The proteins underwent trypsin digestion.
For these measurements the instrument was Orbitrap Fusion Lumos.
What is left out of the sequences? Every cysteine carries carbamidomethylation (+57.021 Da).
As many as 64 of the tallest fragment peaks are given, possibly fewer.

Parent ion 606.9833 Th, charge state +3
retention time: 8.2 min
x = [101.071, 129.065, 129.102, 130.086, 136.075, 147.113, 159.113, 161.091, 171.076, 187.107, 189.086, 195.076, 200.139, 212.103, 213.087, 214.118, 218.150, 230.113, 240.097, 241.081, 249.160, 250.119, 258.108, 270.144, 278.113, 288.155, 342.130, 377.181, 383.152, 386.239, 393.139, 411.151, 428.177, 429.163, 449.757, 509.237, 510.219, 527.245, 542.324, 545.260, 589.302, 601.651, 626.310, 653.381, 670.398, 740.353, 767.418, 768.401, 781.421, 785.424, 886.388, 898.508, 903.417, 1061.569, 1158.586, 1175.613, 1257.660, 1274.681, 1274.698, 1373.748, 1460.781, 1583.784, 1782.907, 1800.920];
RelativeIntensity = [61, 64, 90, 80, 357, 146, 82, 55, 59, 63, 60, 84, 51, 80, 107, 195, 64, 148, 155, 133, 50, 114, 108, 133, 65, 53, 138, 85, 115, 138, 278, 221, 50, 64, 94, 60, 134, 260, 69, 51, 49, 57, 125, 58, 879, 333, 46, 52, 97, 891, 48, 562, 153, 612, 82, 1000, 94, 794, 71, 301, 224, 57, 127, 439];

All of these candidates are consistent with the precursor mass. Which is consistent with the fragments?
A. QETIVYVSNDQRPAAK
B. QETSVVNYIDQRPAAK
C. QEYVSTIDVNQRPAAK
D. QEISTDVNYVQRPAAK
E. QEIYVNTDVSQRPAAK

Answer: B
Looking at matched b and y ions, we get 8 for A, 15 for B, 6 for C, 6 for D and 6 for E.

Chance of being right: 0.99
Assigned peaks: 1175.613: y10, 785.424: y7, 670.398: y6, 1274.681: y11, 1061.569: y9, 898.508: y8, 136.075: immonium Y, 740.353: b7-H2O, 1373.748: y12, 527.245: b5-H2O, 1460.781: y13, 214.118: internal VN, 240.097: b2-H2O, 903.417: b8-H2O, 230.113: a2, 147.113: y1, 342.130: b3-NH3, 386.239: y4, 241.081: b2-NH3, 270.144: internal TSV-H2O, 626.310: b6-H2O, 250.119: internal NY-CO, 258.108: b2, 781.421: y14 2+, 449.757: y8 2+, 1257.660: y11-NH3, 129.102: y1-H2O, 377.181: internal VNY, 1158.586: y10-NH3, 159.113: internal SV-CO, 130.086: y1-NH3, 278.113: internal NY, 218.150: y2, 429.163: b4-NH3, 187.107: internal SV, 101.071: a1, 189.086: internal TS, 171.076: internal TS-H2O, 1583.784: b14-H2O, 161.091: internal TS-CO, 288.155: internal TSV, 768.401: y7-NH3, 545.260: b5, 200.139: y2-H2O, 428.177: b4-H2O, 767.418: y7-H2O